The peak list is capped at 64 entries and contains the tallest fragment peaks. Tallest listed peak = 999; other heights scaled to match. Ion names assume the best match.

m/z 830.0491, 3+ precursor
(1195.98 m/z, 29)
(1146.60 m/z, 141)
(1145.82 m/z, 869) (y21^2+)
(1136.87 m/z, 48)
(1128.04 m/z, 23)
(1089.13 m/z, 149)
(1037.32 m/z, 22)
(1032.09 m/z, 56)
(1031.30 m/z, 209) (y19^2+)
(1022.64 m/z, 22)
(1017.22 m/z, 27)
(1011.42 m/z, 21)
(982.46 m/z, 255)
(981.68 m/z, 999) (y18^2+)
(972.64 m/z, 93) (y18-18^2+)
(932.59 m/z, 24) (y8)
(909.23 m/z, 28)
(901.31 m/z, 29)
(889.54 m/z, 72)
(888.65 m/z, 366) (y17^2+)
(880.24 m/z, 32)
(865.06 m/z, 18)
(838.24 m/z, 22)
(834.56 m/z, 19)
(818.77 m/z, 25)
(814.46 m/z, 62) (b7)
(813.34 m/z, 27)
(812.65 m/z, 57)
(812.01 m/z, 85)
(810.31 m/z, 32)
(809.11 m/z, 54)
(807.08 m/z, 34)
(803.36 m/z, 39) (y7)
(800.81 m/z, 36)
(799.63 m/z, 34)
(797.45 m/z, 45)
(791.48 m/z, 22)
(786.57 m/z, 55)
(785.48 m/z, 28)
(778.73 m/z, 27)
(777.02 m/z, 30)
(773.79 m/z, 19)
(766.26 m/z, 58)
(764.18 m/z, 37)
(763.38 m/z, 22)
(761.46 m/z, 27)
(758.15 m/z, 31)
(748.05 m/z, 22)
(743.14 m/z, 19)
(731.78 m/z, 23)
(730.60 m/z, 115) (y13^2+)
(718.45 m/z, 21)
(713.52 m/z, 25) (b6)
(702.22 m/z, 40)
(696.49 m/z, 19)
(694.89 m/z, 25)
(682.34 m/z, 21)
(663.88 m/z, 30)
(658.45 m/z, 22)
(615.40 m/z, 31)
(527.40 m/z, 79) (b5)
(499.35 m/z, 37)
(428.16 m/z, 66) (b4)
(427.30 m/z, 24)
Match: VVNDVWTGSAGGHFEENELNDAK (prob. 99%)
Modified residues: none; Precursor error: -1.9 ppm; Matched intensity: 58%; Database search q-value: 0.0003

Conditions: Enzyme used for proteolysis: trypsin. Fragmentation method: CID. Fragment m/z values are accurate only to about 0.5.